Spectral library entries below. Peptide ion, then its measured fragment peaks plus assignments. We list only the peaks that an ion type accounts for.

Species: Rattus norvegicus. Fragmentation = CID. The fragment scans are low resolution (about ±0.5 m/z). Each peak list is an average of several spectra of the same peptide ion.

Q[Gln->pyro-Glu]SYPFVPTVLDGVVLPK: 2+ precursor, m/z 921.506
    [1599.60]=6 (b15 isotope)
    [1598.50]=9 (b15)
    [1486.30]=6 (b14 isotope)
    [1485.40]=13 (b14)
    [1237.70]=2 (y12 isotope)
    [1236.70]=4 (y12)
    [1138.60]=34 (y11 isotope)
    [1137.60]=100 (y11)
    [1002.30]=3 (b9)
    [984.30]=3 (b9-H2O)
    [904.70]=4 (b8 isotope)
    [903.70]=12 (b8)
    [886.20]=8 (b8-NH3)
    [841.60]=3 (y8 isotope)
    [840.50]=8 (y8)
    [741.10]=20 (y14 2+)
    [727.50]=2 (y7)
    [706.20]=10 (b6 isotope)
    [705.20]=57 (b6)
    [687.30]=2 (b6-H2O)
    [677.30]=6 (a6)
    [607.20]=3 (b5 isotope)
    [606.20]=18 (b5)
    [578.20]=3 (a5)
    [357.30]=5 (y3)
Confidence in the match: near certain

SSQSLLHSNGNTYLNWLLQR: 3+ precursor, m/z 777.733
    [1105.70]=28 (y8)
    [1079.20]=72 (b19 2+ or y18 2+)
    [1015.20]=91 (y17 2+ or b18 2+)
    [1006.20]=62 (b18-H2O 2+ or y17-H2O 2+)
    [958.70]=98 (b17 2+)
    [943.50]=26 (y7 isotope)
    [942.60]=60 (y7)
    [915.30]=26 (y15 2+)
    [902.20]=78 (b16 2+)
    [893.10]=40 (b16-H2O 2+)
    [830.60]=24 (y6 isotope)
    [829.50]=100 (y6)
    [809.00]=32 (b15 2+)
    [751.90]=73 (b14 2+)
    [743.00]=87 (b14-H2O 2+ or y19-H2O 3+)
    [716.60]=18 (y5 isotope)
    [715.50]=53 (y5)
    [695.40]=45 (b13 2+)
    [686.60]=77 (b13-H2O 2+)
    [563.60]=33 (b11 2+)
    [553.40]=18 (y8 2+)
    [529.40]=49 (y4)
    [416.30]=79 (y3)
Confidence in the match: near certain

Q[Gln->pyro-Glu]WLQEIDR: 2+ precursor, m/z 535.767
    [896.30]=13 (b7)
    [773.40]=15 (y6)
    [669.20]=10 (b5 isotope)
    [668.20]=56 (b5)
    [661.30]=13 (y5 isotope)
    [660.30]=81 (y5)
    [643.30]=15 (y5-NH3)
    [642.30]=8 (y5-H2O)
    [521.30]=10 (b4-H2O)
    [471.40]=7 (y7-H2O 2+)
    [411.10]=39 (b3)
    [404.30]=10 (y3 isotope)
    [403.20]=78 (y3)
    [387.30]=38 (y6 2+)
    [383.10]=12 (a3)
    [298.10]=9 (b2)
    [290.20]=100 (y2)
    [175.10]=24 (y1)
Confidence in the match: near certain

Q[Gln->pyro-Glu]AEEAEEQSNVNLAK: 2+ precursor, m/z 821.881
    [1480.30]=6 (b14-NH3 isotope)
    [1479.40]=6 (b14-NH3)
    [1426.40]=36 (b13 isotope)
    [1425.50]=55 (b13)
    [1203.60]=5 (y11 isotope)
    [1202.50]=7 (y11)
    [1199.40]=54 (b11 isotope)
    [1198.40]=100 (b11)
    [1132.50]=9 (y10 isotope)
    [1131.50]=13 (y10)
    [1003.50]=16 (y9 isotope)
    [1002.40]=28 (y9)
    [986.30]=10 (b9 isotope)
    [985.30]=23 (b9)
    [984.40]=6 (y9-H2O)
    [874.40]=8 (y8 isotope)
    [873.50]=22 (y8)
    [812.70]=12 (precursor-H2O 2+)
    [771.20]=11 (b7 isotope)
    [770.20]=24 (b7)
    [746.40]=13 (y7 isotope)
    [745.40]=32 (y7)
    [666.50]=10 (y12 2+)
    [658.30]=26 (y6)
    [642.20]=11 (b6 isotope)
    [641.10]=26 (b6)
    [545.40]=6 (y5 isotope)
    [544.30]=12 (y5)
    [513.20]=6 (b5 isotope)
    [512.10]=18 (b5)
    [446.40]=16 (y4 isotope)
    [445.30]=67 (y4)
    [441.20]=6 (b4)
    [331.30]=9 (y3)
Confidence in the match: near certain

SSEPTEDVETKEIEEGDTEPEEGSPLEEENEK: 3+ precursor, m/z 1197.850
    [1875.40]=10 (b17)
    [1704.50]=8 (b15 isotope)
    [1703.50]=12 (b15)
    [1644.70]=18 (y29 2+)
    [1615.40]=8 (y14)
    [1575.40]=9 (b14 isotope)
    [1574.40]=14 (b14)
    [1537.20]=10 (b28 2+)
    [1487.50]=59 (y13 isotope)
    [1486.50]=100 (y13)
    [1481.10]=6 (y26 2+)
    [1468.30]=8 (y13-H2O)
    [1446.50]=9 (b13 isotope)
    [1445.40]=19 (b13)
    [1423.60]=8 (y25 2+)
    [1408.30]=7 (b26 2+)
    [1374.10]=6 (y24 2+)
    [1309.70]=10 (y23 2+)
    [1303.00]=21 (b24 2+)
    [1293.80]=12 (b24-H2O 2+)
    [1261.40]=10 (y11 isotope)
    [1260.30]=19 (y11)
    [1231.00]=8 (b22 2+)
    [1166.60]=12 (b21 2+)
    [1132.40]=16 (y10 isotope)
    [1131.40]=33 (y10)
    [1096.90]=15 (y29 3+)
    [1074.10]=37 (y9 or y19 2+)
    [1053.40]=47 (b19 2+)
    [1044.50]=42 (b19-H2O 2+)
    [1009.30]=13 (y18 2+)
    [988.80]=11 (b18 2+)
    [988.40]=23 (y8 isotope)
    [987.30]=51 (y8)
    [979.90]=11 (b18-H2O 2+)
    [945.00]=11 (y17 2+)
    [743.80]=43 (y13 2+)
    [648.30]=10 (y5)
Confidence in the match: near certain

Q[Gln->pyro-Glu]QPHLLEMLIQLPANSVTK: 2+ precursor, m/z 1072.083
    [1670.10]=20 (y15)
    [1556.70]=23 (y14)
    [1444.60]=17 (y13 isotope)
    [1443.60]=24 (y13)
    [1428.70]=63 (b12 isotope)
    [1427.60]=67 (b12)
    [1314.60]=83 (y12 or b11)
    [1187.40]=42 (b10 isotope)
    [1186.40]=53 (b10)
    [1183.60]=27 (y11)
    [961.50]=31 (b8 isotope)
    [960.40]=50 (b8)
    [958.50]=23 (y9 isotope)
    [957.60]=37 (y9)
    [952.80]=34 (y17 2+)
    [829.40]=78 (y8 or b7)
    [811.50]=17 (b7-H2O or y8-H2O)
    [717.40]=38 (y7 isotope)
    [716.40]=100 (y7)
    [700.40]=28 (b6)
    [587.40]=24 (b5)
    [474.10]=27 (b4)
Confidence in the match: near certain